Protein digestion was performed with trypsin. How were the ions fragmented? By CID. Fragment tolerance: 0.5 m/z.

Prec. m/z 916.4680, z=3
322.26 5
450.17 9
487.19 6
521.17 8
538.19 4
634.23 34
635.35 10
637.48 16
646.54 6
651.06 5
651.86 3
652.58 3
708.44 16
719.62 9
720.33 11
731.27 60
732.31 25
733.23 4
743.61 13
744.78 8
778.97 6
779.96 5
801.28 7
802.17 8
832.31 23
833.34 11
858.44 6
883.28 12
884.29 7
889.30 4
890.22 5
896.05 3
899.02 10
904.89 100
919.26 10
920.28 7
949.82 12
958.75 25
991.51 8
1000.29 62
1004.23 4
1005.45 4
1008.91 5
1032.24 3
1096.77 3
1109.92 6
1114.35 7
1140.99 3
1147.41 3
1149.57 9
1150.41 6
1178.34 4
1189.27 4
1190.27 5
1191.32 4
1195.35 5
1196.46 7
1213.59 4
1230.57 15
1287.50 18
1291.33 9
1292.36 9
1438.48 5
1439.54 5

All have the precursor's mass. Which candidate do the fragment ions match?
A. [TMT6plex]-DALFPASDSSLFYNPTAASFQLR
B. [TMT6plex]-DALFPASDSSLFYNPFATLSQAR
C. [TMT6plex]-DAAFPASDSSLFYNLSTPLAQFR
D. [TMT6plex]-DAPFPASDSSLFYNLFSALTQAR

[TMT6plex]-DAAFPASDSSLFYNLSTPLAQFR, choice C.

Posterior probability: 99%
Peak annotations:
- y3, 450.17
- b3, 487.19
- y4, 521.17
- y5 or b4, 634.23
- b11-18^2+, 637.48
- b12^2+ or y12-18^2+, 719.62
- y6 or b5, 731.27
- b13^2+, 801.28
- b6, 802.17
- y7, 832.31
- y7 isotope, 833.34
- b14^2+, 858.44
- b7, 889.30
- y8, 919.26
- y8 isotope, 920.28
- b16-18^2+ or b16-17^2+, 949.82
- b16^2+, 958.75
- b8, 1004.23
- b20^2+, 1149.57
- b10, 1178.34
- b21^2+, 1213.59
- b22^2+, 1287.50
- b12, 1438.48